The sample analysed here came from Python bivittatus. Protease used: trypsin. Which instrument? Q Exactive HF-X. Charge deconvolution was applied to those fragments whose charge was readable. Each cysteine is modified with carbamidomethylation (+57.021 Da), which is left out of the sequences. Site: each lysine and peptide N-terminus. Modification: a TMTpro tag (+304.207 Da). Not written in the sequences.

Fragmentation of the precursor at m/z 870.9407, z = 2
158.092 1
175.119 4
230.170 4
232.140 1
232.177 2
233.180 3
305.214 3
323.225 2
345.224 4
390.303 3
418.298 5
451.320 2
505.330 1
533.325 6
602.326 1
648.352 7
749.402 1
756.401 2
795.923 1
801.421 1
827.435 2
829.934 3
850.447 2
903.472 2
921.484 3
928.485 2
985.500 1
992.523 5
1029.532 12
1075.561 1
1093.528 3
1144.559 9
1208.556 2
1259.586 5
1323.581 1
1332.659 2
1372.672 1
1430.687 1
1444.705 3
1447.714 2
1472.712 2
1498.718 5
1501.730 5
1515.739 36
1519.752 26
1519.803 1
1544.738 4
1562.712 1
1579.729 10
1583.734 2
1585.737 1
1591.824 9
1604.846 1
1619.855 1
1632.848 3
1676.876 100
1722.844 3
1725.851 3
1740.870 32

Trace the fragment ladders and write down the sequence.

The precursor has m/z 870.9407 and charge 2+, which gives a neutral mass of 1739.867 Da.

In the y series, reading runs from the C-terminus and begins at water plus a proton (19.018):
y1 175.119: +156.101 = R
y2 232.140: +57.021 = G
y3 345.224: +113.084 = L/I
y5 602.326: +257.102 = a gap that may be A + W, or C(+57.02) + P, or E + Q (this step gives no order)
y? 1093.528: +491.202 = an unread stretch
y? 1208.556: +115.028 = D
y? 1323.581: +115.025 = D
Step from the final y ion to the whole peptide (MH+): 417.29 = L/I with the terminal +304.21

b fragments, read from the N-terminus, starting with one proton (1.007):
b1 418.298: +417.291 = L/I with the terminal +304.21
b2 533.325: +115.027 = D
b3 648.352: +115.027 = D
b4 749.402: +101.050 = T
b5 850.447: +101.045 = T
b6 921.484: +71.037 = A
b7 992.523: +71.039 = A

Across the two ladders, b 992.523 to the complement of y 602.326: 147.03 = M(+15.99)

So far the sequence reads LDDTTAAM[+15.9949][257.102 Da]LGR, with masses in place of the unread parts. L is written for L/I.

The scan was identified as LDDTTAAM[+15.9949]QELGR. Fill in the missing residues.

The gap of 257.102 is QE, calculated 257.101.
Its calculated mass is 1739.868 Da, and the precursor gives 1739.867.

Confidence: 99%
Identified fragments:
* 158.092 = y1-17
* 175.119 = y1
* 232.140 = y2
* 305.214 = cleaved tag
* 345.224 = y3
* 390.303 = a1
* 418.298 = b1
* 505.330 = a2
* 533.325 = b2
* 602.326 = y5
* 648.352 = b3
* 749.402 = b4
* 756.401 = y7-64
* 827.435 = y8-64
* 850.447 = b5
* 903.472 = b6-18
* 921.484 = b6
* 928.485 = y9-64
* 992.523 = b7
* 1029.532 = y10-64
* 1075.561 = b8-64
* 1093.528 = y10
* 1144.559 = y11-64
* 1208.556 = y11
* 1259.586 = y12-64
* 1323.581 = y12
* 1332.659 = b10-64
* 1740.870 = precursor